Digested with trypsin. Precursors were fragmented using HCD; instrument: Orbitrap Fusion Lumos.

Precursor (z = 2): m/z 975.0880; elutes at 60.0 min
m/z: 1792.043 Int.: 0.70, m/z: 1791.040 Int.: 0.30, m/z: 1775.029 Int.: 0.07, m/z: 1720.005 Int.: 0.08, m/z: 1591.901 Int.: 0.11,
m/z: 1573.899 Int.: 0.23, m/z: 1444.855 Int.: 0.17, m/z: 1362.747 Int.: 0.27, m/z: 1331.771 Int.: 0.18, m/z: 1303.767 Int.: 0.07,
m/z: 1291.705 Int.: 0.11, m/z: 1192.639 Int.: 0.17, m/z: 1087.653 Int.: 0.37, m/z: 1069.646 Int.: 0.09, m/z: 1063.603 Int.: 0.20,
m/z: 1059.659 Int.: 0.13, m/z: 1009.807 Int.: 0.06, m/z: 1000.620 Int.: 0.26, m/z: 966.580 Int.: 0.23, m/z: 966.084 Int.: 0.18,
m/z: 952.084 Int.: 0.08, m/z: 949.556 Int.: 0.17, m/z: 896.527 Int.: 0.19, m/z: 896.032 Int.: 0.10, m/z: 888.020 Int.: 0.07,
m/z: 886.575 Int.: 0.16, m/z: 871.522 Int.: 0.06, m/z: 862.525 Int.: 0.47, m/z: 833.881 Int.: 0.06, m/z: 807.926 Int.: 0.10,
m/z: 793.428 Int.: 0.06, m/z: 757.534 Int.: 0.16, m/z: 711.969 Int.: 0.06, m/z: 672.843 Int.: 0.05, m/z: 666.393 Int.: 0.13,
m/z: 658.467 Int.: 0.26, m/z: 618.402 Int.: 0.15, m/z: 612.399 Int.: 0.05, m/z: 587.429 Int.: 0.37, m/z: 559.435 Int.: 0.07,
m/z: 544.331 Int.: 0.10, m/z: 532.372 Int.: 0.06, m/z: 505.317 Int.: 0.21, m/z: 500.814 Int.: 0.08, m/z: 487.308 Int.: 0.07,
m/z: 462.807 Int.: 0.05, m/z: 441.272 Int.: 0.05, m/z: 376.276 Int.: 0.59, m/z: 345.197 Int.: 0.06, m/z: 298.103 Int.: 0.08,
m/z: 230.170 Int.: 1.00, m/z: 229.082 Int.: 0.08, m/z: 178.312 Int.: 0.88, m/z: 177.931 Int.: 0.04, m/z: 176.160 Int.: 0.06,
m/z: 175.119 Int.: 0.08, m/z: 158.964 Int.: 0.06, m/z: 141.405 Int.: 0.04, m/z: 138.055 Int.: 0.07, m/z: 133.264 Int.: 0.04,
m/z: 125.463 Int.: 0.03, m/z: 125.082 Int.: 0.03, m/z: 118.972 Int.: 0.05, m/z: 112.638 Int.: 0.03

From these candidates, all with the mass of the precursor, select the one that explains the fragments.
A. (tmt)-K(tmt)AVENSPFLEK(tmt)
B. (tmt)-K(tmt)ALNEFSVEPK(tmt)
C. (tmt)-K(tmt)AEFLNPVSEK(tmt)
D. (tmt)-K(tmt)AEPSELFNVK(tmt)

Answer: A ((tmt)-K(tmt)AVENSPFLEK(tmt)). Matched b and y ions: 21 for A, 6 for B, 8 for C and 6 for D.

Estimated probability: 99%
Assigned peaks: 230.17: tag ion; 376.28: y(1); 487.31: y(2)-H2O; 500.81: b(5)^2; 505.32: y(2); 544.33: b(6)^2; 559.44: a(1); 587.43: b(1); 618.40: y(3); 658.47: b(2); 666.39: b(8)^2; 757.53: b(3); 862.53: y(5); 886.58: b(4); 949.56: y(6); 966.08: parent-H2O^2; 966.58: parent-NH3^2; 1000.62: b(5); 1059.66: a(6); 1063.60: y(7); 1069.65: b(6)-H2O; 1087.65: b(6); 1192.64: y(8); 1291.71: y(9); 1331.77: b(8); 1362.75: y(10); 1444.86: b(9); 1573.90: b(10)